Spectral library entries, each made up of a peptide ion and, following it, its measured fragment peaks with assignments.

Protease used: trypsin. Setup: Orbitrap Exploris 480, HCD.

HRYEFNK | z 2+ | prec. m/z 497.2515
110.072 28 Imm-H
120.081 14 Imm-F
129.103 100 y1-H2O
130.087 28 y1-NH3
147.114 39 y1
209.093 8
226.120 21
244.130 12 y2-NH3
261.157 19 y2
277.143 18 b2-NH3
293.642 16 b4(2+)
294.172 17 b2
353.179 16
367.176 20 b5(2+)
408.226 9 y3
411.707 8
424.199 30 b6(2+)
424.692 29
433.203 12
433.715 7
457.228 7
465.731 8
466.751 9
475.756 18
479.733 32
488.245 16 precursor-H2O(2+)
488.739 57 precursor-NH3(2+)
553.289 12
558.283 12 a4
586.277 51 b4
700.333 8 y5
705.349 24 a5
733.346 39 b5
750.374 11
776.391 9
819.386 11
847.390 58 b6
848.378 71
856.431 7 y6
865.402 24
Reliability: secure, 99%

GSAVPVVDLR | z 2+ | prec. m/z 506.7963
110.072 3
129.103 6
143.119 5
147.113 4
153.067 3
159.093 3
169.134 4 VP-CO internal
175.120 5 y1
187.145 9
197.130 4 VP internal
198.088 40 b3-H2O
207.114 3
209.105 4
215.141 4
216.099 18 b3
234.147 4
269.165 3
270.144 4
272.174 4
287.173 12 a4
288.205 22 y2
305.184 4
315.168 5 b4
349.715 14 y6(2+)
390.696 3
411.229 4 PVVD internal
436.224 4
494.240 5
502.301 7 y4
565.277 7
567.267 6
601.370 5 y5
611.327 4
638.303 10
648.313 4
655.393 3
698.423 100 y6
738.364 5
780.370 6
797.402 8
Reliability: secure, 99%

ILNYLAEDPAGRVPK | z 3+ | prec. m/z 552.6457
104.054 8
129.103 12 y1-H2O
136.076 11 Imm-Y
172.073 14
199.182 72 a2
217.138 31
227.177 26 b2
228.136 12 LN internal
244.166 18 y2
245.134 8
249.161 8
250.120 28 NY-CO internal
271.142 18
278.116 25 NY internal
316.115 7 AED internal
341.220 16 b3
362.729 34 y7(2+)
391.200 38 LNY internal
420.242 9 y8(2+)
429.204 7
462.238 7 NYLA internal
484.765 7 y9(2+)
504.285 7 b4
520.283 26 y10(2+)
556.363 11 y5
576.826 29 y11(2+)
627.400 10 y6
632.311 25
658.357 23 y12(2+)
706.870 7 y13-NH3(2+)
715.380 48 y13(2+)
722.381 17
724.451 100 y7
771.924 20 y14(2+)
835.465 37
839.476 24 y8
860.424 25
968.520 25 y9
1039.560 43 y10
1152.643 16 y11
Reliability: secure, 99%

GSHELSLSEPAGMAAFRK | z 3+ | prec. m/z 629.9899
102.056 21 Imm-E
104.054 24 Imm-M
110.072 15 Imm-H
120.082 16 Imm-F
127.088 20
129.103 100 y1-H2O
141.104 16 PA-CO internal
143.118 27
147.114 30 y1
157.136 19
169.100 21 PA internal
175.121 16
185.167 18
226.122 22 PAG internal
282.124 12 b3
411.166 33 b4
436.228 19
461.726 13
474.761 97 y9(2+)
521.321 26 y4
524.254 18 b5
545.322 22
592.361 46 y5
595.285 22
611.282 26 b6
644.399 13
706.356 26 b7-H2O
715.433 13
723.403 18 y6
724.370 33 b7
780.424 83 y7
793.396 18 b8-H2O
811.409 20 b8
851.462 57 y8
862.520 20
922.436 28 b9-H2O
940.449 35 b9
948.515 79 y9
977.545 37
1105.657 13
Reliability: secure, 99%